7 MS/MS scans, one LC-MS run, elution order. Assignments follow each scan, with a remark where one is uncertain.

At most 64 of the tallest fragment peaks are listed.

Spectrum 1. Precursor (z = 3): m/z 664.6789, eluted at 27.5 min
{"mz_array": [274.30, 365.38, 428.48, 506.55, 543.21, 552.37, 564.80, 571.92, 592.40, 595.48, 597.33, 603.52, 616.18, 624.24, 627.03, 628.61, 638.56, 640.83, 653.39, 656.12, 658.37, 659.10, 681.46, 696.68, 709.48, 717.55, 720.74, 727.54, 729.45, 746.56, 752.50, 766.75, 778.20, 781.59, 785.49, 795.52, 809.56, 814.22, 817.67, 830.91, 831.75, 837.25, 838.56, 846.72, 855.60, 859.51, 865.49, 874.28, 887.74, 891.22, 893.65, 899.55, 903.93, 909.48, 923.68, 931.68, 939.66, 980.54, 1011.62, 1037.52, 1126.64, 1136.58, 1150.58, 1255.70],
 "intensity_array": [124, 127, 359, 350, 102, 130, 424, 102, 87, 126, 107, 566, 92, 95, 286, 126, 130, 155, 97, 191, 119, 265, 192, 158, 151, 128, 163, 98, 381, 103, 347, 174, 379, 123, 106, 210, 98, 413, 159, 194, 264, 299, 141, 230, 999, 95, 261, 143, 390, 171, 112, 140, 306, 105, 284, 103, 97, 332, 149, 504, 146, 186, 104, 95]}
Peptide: ALDHDEAIDGVPAREALAK isolated at M+1
Confidence: 99%
Modifications: none
Molecular formula: C85H139N25O30
Bond coverage: 13 of 18
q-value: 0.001
Residues the ladder does not order: A1-L2, P12-E15, A18-K19
Fragment matches:
y(8)	855.60
b(10)	1037.52
y(16)^3	564.80
b(17)^2	887.74
y(15)^2	778.20
y(8)^2	428.48
y(10)^2	506.55
b(7)	752.50
b(9)	980.54
y(17)^2	903.93
b(8)	865.49
y(16)^2	846.72
b(15)^2	795.52
b(16)^2	830.91
b(6)	681.46
y(13)^2	656.12
b(11)	1136.58
y(14)^2	720.74
y(10)	1011.62
y(11)	1126.64
y(8)-NH3	838.56
b(5)	552.37
b(17)^3	592.40

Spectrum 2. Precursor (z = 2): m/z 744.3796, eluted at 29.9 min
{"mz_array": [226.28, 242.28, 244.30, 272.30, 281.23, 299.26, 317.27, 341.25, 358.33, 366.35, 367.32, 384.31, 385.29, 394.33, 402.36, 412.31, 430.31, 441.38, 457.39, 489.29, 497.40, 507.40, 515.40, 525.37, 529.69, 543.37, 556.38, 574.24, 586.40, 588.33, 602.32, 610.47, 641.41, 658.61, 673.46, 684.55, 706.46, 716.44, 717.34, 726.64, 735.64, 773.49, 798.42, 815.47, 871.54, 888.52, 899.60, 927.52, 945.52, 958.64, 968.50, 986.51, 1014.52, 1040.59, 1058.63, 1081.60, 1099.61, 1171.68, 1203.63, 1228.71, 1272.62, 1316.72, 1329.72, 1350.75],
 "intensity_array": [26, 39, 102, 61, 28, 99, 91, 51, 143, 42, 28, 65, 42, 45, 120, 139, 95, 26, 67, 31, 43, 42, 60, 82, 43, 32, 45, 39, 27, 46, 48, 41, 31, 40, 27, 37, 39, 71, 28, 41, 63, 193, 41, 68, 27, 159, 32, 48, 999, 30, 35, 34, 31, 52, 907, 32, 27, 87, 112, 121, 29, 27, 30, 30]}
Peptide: GTTGILGN(+0.98)GC(+57.02)VVNPK
Confidence: 99%
Modifications: deamidation on N8 and carbamidomethylation on C10
Molecular formula: C62H106N18O22S
Bond coverage: 12 of 14
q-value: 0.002
Residues the ladder does not order: G1-T2, P14-K15
Fragment matches:
y(9)	945.52
y(10)	1058.63
y(7)	773.49
y(8)	888.52
y(3)	358.33
b(5)-H2O	412.31
y(12)	1228.71
a(5)	402.36
y(2)	244.30
b(4)-H2O	299.26
b(5)	430.31
b(4)	317.27
y(11)	1171.68
b(6)-H2O	525.37
y(6)	716.44
y(4)	457.39
precursor-H2O^2	735.64
a(6)	515.40
y(10)-H2O	1040.59
y(3)-NH3	341.25
y(9)-H2O	927.52
y(5)	556.38
b(3)-H2O	242.28
b(6)	543.37
b(11)-NH3	1014.52
y(13)	1329.72
y(6) isotope	717.34
y(8)-NH3	871.54
y(11)^2	586.40
y(2)-H2O	226.28

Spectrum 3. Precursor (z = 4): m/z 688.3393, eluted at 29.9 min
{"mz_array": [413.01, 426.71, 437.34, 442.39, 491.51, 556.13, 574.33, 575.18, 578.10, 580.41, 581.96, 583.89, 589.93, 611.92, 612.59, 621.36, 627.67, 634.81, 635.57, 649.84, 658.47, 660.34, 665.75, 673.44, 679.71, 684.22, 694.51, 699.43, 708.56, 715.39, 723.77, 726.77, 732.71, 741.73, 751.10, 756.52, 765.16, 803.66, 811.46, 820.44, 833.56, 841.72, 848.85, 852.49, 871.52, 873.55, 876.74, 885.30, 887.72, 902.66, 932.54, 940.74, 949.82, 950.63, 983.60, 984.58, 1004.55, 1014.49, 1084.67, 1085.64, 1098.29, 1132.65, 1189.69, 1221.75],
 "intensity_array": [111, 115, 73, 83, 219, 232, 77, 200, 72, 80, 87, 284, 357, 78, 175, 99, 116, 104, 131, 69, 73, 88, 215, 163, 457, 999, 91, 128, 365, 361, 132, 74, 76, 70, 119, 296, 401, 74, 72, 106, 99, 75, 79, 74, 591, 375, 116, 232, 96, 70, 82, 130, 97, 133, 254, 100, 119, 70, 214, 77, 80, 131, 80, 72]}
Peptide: YREEHHESAEFLHTLN(+0.98)GSGLAVPR
Confidence: 95%
Modifications: deamidation on N16
Molecular formula: C120H180N36O39
Bond coverage: 13 of 23
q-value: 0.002
Residues the ladder does not order: Y1-R2, E3-H5, S8-E10, S18-L20, A21-R24
Fragment matches:
precursor-H2O^4	684.22
y(9)	871.52
y(19)^3	679.71
b(12)^2	765.16
b(11)^2	708.56
b(5)	715.39
b(14)^3	589.93
y(8)	756.52
b(7)^2	491.51
b(15)^2	940.74
y(7)	699.43
b(6)^2	426.71
b(10)^2	634.81
y(10)	984.58
b(13)^2	833.56
y(4)	442.39
y(12)^2	611.92
b(6)	852.49
y(22)^3	811.46

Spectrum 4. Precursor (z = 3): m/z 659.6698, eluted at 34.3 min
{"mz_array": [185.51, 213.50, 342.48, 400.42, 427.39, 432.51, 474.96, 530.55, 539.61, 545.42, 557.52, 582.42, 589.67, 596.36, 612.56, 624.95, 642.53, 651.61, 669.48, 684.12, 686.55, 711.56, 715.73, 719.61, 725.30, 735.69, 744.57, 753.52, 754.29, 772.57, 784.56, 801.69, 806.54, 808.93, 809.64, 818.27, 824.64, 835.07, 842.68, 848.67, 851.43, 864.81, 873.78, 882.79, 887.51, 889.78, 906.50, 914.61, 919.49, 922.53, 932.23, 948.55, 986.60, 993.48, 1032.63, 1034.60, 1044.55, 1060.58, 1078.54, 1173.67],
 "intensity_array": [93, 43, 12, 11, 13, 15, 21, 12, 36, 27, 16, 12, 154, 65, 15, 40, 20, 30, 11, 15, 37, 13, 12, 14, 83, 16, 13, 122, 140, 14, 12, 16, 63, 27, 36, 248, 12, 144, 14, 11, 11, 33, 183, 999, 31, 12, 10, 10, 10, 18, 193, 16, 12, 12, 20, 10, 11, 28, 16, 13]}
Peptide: LVEEGEEIEFDEIRIR isolated at M+1
Confidence: 99%
Modifications: none
Molecular formula: C86H138N22O31
Bond coverage: 7 of 15
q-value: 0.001
Residues the ladder does not order: E6-E9, F10-D11, E12-R16
Fragment matches:
y(14)^2	882.79
y(13)^2	818.27
y(15)^2	932.23
y(14)-H2O^2 or y(14)-NH3^2	873.78
y(12)^2	753.52
y(11)^2	725.30
y(5)	686.55
y(8)-NH3	1060.58
y(13)-H2O^2	808.93
y(7)^2	474.96

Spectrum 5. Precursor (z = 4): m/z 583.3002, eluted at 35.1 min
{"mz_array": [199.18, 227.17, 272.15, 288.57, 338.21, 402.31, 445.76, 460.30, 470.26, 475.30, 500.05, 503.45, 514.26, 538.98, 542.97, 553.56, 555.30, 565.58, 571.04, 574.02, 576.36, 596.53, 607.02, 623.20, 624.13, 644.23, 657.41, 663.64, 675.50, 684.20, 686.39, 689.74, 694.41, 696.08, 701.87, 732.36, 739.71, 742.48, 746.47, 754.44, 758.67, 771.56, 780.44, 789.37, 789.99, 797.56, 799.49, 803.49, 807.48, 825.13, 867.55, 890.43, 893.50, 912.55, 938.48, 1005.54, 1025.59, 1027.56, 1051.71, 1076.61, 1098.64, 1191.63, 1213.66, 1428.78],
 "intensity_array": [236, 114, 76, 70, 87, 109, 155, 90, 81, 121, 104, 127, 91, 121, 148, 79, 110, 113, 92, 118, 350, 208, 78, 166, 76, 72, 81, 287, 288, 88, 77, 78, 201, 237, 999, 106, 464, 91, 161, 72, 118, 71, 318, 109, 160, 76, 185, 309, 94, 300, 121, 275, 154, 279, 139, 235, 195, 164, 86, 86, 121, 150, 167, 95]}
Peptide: ILDGLERDLIDADSGAVTHYR isolated at M+1
Confidence: 99%
Modifications: none
Molecular formula: C100H161N29O35
Bond coverage: 16 of 20
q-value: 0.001
Residues the ladder does not order: D3-L5, E6-R7, Y20-R21
Fragment matches:
y(19)^3	701.87
y(20)^3	739.71
y(4)	576.36
b(7)-NH3	780.44
y(7)	803.49
y(5)	675.50
b(8)	912.55
y(8)	890.43
a(2)	199.18
y(9)	1005.54
y(11)^2	596.53
b(9)	1025.59
y(6)	746.47
y(8)^2	445.76
y(11)	1191.63
y(9)^2	503.45
y(3)	475.30
y(10)^2	538.98
b(2)	227.17
y(7)^2	402.31
y(2)	338.21
y(10)	1076.61
y(5)-H2O	657.41
y(16)^3	607.02
b(7)	797.56
y(4)^2	288.57

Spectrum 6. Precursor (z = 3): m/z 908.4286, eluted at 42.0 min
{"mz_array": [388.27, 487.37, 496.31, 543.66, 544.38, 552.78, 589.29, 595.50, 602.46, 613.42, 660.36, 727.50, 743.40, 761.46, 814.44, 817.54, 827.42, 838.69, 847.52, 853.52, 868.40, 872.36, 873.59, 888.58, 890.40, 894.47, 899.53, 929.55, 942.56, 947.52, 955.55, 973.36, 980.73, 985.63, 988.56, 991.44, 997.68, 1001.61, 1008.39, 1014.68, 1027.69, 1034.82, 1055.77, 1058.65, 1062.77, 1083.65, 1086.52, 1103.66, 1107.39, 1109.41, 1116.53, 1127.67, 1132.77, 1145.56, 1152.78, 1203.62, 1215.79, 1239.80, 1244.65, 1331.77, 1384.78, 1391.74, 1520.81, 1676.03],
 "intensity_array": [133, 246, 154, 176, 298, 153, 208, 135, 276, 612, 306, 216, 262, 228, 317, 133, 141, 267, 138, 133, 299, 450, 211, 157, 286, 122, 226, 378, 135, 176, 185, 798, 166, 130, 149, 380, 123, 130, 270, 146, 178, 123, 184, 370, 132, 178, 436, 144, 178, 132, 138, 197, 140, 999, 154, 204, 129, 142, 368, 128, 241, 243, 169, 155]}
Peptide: (+57.02)-MAAEEATETLVEFVSEDSNPQLQK
Confidence: 50%
Next best: M(+57.02)AAEEATETLVEFVSEDSNPQLQK (confidence 10%); MAAE(+57.02)EATETLVEFVSEDSNPQLQK (confidence 5%); none of these (confidence 35%)
Fragment matches for the first candidate:
y(10)	1145.56
b(9)-H2O or y(17)-H2O^2	973.36
y(5)	613.42
b(8)-H2O	872.36
b(10)-H2O	1086.52
b(9)	991.44
y(8)	929.55
y(9)	1058.65
y(11)	1244.65
y(7)	814.44
b(6)	660.36
b(8)	890.40
b(11)^2	602.46
b(7)-H2O	743.40
y(12)	1391.74
y(6)	727.50
b(5)	589.29
b(11)	1203.62
y(10)-H2O	1127.67
b(17)^2	955.55
y(13)	1520.81
y(20)^2	1132.77
y(5)-H2O	595.50
y(3)	388.27

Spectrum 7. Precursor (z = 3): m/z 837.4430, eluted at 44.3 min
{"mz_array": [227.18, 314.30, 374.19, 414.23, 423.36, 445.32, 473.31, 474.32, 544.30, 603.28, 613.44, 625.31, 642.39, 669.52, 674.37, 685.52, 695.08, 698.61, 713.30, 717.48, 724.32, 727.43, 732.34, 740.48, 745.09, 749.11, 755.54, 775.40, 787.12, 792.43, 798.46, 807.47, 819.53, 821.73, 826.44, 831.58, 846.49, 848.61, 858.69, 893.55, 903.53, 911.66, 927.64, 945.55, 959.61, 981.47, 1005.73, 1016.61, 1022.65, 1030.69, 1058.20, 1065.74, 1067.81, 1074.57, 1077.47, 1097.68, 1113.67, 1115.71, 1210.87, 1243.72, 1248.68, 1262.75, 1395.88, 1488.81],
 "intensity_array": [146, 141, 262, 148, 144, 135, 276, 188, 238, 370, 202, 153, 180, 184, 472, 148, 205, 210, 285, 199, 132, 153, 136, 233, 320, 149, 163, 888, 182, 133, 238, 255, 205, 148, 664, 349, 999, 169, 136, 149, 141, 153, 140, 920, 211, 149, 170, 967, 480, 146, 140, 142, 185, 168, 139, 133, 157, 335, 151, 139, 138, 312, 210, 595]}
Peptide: EALVD(+57.02)AGIPVPEFVAVATAEGLER
Confidence: 35%
Next best: (+57.02)-EALVDAGIPVPEFVAVATAEGLER (confidence 25%); E(+57.02)ALVDAGIPVPEFVAVATAEGLER (confidence 15%); none of these (confidence 25%)
Fragment matches for the first candidate:
y(8)	846.49
y(10)	1016.61
y(9)	945.55
y(7)	775.40
b(8)	826.44
y(14)	1488.81
b(10)	1022.65
y(6)	674.37
y(5)	603.28
precursor-H2O^3	831.58
y(11)	1115.71
y(14)^2	745.09
y(12)	1262.75
b(7)	713.30
y(9)^2	473.31
a(8)	798.46
b(13)^2	698.61
b(13)	1395.88
y(4)	474.32
b(3)	314.30
b(12)	1248.68
y(11)-H2O	1097.68

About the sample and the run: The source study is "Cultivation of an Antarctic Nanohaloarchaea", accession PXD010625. Recorded for this sample: run type: fraction series; organism: Candidatus Nanohaloarchaeum antarcticus with Halorubrum lacusprofundi (enrichment co-culture); material: cells (whole cell protein extract); extract: SDS-PAGE gel slice, in-gel trypsin digest; fraction: gel slice 52-95 kDa. Protein cleavage by trypsin. Mass spectrometer: Orbitrap Fusion Lumos. Expect fragment mass errors of up to 0.5 m/z.